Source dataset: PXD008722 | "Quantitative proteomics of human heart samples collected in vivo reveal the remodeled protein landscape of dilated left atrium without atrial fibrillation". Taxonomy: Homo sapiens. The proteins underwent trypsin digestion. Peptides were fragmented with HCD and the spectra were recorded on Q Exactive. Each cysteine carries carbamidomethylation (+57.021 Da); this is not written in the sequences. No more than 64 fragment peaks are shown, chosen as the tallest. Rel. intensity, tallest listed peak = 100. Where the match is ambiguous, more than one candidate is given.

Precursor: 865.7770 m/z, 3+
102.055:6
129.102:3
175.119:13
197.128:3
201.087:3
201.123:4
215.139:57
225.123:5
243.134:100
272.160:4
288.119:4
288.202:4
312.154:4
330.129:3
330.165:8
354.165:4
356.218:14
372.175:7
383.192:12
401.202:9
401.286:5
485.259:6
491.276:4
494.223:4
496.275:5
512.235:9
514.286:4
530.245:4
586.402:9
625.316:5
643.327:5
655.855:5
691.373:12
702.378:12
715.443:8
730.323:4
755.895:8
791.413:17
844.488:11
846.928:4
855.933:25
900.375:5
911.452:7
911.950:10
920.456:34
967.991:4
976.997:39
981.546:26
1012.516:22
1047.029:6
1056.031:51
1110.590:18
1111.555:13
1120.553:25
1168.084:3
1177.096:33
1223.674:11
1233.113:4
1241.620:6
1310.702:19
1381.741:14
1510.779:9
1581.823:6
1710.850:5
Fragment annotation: 175.119 = y1 +R; 288.202 = y2 +L; 401.286 = y3 +I; 586.402 = y5 +GK; 715.443 = y6 +E; 844.488 = y7 +E; 981.546 = y8 +H; 491.276 = y8++; 1110.590 = y9 +E; 1223.674 = y10 +L; 1310.702 = y11 +S; 655.855 = y11++; 1381.741 = y12 +A; 691.373 = y12++; 1510.779 = y13 +E; 755.895 = y13++; 1581.823 = y14 +A; 791.413 = y14++; 1710.850 = y15 +E; 855.933 = y15++; 920.456 = y16++ +E; 976.997 = y17++ +L; 1012.516 = y18++ +A; 1056.031 = y19++ +S; 1120.553 = y20++ +Q[Deamidated]; 1177.096 = y21++ +L; 1241.620 = y22++ +E; 243.134 = b2 +LE; 356.218 = b3 +L; 485.259 = b4 +Q[Deamidated]; 643.327 = b6 +SA; 846.928 = y15-H2O++; 911.452 = y16-H2O++; 911.950 = y16-NH3++; 967.991 = y17-H2O++; 1047.029 = y19-H2O++; 1111.555 = y20-H2O++; 1168.084 = y21-H2O++; 1233.113 = y22-NH3++; 225.123 = b2-H2O; 625.316 = b6-H2O; 215.139 = a2; 201.087 = EA internal; 201.123 = SL internal; 272.160 = SAL internal; 288.119 = Q[Deamidated]SA internal; 312.154 = LQ[Deamidated]S-H2O internal; 330.129 = EEA internal; 330.165 = LQ[Deamidated]S internal; 354.165 = ELQ[Deamidated]-H2O internal; 372.175 = ELQ[Deamidated] internal; 401.202 = LQ[Deamidated]SA internal; 102.055 = Imm-E
Interpretation: LELQ[Deamidated]SALEEAEASLEHEEGKILR (0.99)
Modified residues: deamidation on Q4; Chemical formula: C111H183N29O42; Precursor error: +0.6 ppm; Cleavages seen: 21 of 22; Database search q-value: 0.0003; Protein: Myosin-6 (MYH6, P13533); Order not shown by the fragments: G19-K20